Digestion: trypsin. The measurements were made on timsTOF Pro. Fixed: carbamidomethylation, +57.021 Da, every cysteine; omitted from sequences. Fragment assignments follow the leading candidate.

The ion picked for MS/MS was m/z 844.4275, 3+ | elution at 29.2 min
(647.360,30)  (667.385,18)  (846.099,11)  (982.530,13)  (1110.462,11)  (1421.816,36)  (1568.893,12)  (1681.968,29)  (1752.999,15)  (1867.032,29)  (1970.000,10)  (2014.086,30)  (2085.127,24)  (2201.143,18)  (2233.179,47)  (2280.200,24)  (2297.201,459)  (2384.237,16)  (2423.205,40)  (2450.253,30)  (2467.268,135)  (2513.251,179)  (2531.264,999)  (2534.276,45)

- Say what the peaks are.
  [(667.385, "y5"), (982.530, "y8"), (647.360, "y11 2+"), (1421.816, "y12"), (1568.893, "y13"), (1681.968, "y14"), (1752.999, "y15"), (1867.032, "y16"), (2014.086, "y17"), (2085.127, "y18"), (2297.201, "y20"), (2384.237, "y21"), (1110.462, "b10"), (2280.200, "y20-NH3"), (2531.264, "prec")]

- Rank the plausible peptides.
  1) M[+15.9949]SPDAM[+15.9949]NALFKPTIDSIIEHLR	99%

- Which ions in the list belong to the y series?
  y5, y8, y11, y12, y13, y14, y15, y16, y17, y18, y20 and y21.

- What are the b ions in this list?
  b10.

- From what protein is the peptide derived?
  Heat shock 70 kDa protein 12A (Hspa12a, Q8K0U4), residues 443 to 464.